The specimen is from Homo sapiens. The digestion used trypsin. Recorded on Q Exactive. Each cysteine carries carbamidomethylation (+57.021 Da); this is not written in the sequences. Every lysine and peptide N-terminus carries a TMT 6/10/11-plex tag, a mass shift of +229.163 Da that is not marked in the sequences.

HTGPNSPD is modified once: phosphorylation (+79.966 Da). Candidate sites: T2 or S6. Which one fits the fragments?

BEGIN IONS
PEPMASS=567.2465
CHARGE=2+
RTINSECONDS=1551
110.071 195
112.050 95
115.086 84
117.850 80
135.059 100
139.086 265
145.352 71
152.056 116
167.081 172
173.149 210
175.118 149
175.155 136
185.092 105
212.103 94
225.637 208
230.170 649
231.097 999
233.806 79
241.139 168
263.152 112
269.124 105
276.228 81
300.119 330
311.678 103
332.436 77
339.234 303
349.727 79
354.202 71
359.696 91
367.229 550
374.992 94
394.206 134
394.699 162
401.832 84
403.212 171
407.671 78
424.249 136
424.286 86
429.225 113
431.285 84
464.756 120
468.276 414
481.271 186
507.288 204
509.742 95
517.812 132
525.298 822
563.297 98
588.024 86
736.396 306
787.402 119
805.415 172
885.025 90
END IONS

Checked against b2+ at 468.276, b3+ at 525.298 and b5+ at 736.396: S6 fits, no fit for T2. The modification is placed on S6, which gives HTGPNS[Phospho]PD.

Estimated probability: 99%
Explained peaks:
231.10	y2+
367.23	b1+
468.28	b2+
525.30	b3+
311.68	b4++
736.40	b5+
300.12	y3-H3PO4+
507.29	b3-H2O+
359.70	b5-H2O++
805.42	b6-H3PO4+
403.21	b6-H3PO4++
339.23	a1+
212.10	PN internal
269.12	GPN internal
110.07	imm(H)
230.17	cleaved tag